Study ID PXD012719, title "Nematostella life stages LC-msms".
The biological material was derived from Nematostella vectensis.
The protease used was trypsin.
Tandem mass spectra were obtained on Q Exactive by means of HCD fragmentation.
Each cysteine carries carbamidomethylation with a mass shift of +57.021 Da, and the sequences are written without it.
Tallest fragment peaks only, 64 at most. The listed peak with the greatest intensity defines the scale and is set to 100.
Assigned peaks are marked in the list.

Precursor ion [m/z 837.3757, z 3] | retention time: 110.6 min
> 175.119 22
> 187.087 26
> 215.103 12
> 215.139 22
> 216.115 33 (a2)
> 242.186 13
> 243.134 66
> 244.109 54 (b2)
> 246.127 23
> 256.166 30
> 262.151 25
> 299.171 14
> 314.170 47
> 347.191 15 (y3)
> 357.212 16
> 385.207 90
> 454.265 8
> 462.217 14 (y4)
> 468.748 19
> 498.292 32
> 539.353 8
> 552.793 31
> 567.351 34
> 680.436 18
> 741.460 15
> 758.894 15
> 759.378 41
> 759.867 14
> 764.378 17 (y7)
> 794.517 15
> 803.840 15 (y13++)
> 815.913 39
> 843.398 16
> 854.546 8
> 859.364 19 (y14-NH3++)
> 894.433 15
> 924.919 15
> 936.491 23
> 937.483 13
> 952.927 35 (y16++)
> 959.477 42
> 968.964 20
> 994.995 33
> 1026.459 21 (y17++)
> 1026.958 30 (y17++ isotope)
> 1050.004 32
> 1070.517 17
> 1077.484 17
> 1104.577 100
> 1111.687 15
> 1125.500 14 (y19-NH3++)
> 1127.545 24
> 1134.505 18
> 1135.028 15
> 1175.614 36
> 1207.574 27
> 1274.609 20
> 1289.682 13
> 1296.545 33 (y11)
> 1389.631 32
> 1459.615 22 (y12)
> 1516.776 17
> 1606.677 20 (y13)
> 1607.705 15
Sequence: GWNTFGLQFYGECWSSKDAEK [fairly high]
Modified residues: only the fixed ones
Precursor mass error: +1.8 ppm
Intensity explained: 21%
Bond coverage: 9 of 20
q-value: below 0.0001
Source protein: Uncharacterized protein (NEMVEDRAFT_v1g243529, A7S8B2)
Protein's organism: Nematostella vectensis
Stretches of unproven order: G1-W2, N3-T4, G6-Q8, G11-W14, S15-K17, A19-K21